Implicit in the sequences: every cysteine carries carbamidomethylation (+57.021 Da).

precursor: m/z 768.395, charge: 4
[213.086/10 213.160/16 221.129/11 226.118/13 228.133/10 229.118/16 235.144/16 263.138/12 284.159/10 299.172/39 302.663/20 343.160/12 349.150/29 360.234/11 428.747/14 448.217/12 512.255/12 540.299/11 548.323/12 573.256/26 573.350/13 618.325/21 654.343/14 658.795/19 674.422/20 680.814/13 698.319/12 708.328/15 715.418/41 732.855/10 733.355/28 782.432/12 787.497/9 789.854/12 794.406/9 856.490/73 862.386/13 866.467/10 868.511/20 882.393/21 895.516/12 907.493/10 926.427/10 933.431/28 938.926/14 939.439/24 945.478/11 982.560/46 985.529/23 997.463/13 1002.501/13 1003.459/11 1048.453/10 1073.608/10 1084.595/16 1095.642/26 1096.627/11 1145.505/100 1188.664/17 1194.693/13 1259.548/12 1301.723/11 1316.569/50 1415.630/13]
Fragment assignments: 1145.51 y10, 1316.57 y12, 982.56 b9, 299.17 internal IGQ, 349.15 internal GQY, 733.36 y6, 933.43 y8, 1095.64 b10, 573.26 y10²⁺, 882.39 y16²⁺, 618.33 y5, 868.51 b8, 658.80 y12²⁺, 229.12 internal LD, 235.14 internal YV-CO, 213.16 internal LV, 708.33 y13²⁺, 938.93 y17²⁺, 654.34 internal PLTLDN, 1415.63 y13, 862.39 y7, 1194.69 b11, 448.22 internal GQYV, 548.32 b10²⁺, 343.16 internal LDN, 1259.55 y11, 789.85 y14²⁺, 263.14 internal YV, 540.30 internal PLTLD, 360.23 y3, 228.13 internal NL, 213.09 internal PD, 1048.45 y9
Sequence: SIKPLTLDNLVIGQYVGNPDAEDEEGKR, probability 0.99
Calculated monoisotopic mass: 3069.5619 Da | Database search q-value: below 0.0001 | Source protein: Glucose-6-phosphate 1-dehydrogenase (EmuJ_000126400, A0A087VYS9) | Residues: 287-314 | Organism: Echinococcus multilocularis | Order taken from the database: S1-D8, G13-Q14, G26-R28

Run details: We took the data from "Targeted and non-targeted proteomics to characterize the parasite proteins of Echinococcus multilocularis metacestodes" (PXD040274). Organism of origin: Echinococcus multilocularis. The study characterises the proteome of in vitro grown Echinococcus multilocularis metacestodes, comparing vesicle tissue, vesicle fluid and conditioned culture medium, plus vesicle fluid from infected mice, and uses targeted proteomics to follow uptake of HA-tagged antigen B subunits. Sample conditions: material: metacestode vesicle tissue; method: nanoLC C18, Q Exactive, data-dependent label-free. Proteolysis: trypsin. How were the ions fragmented? By HCD.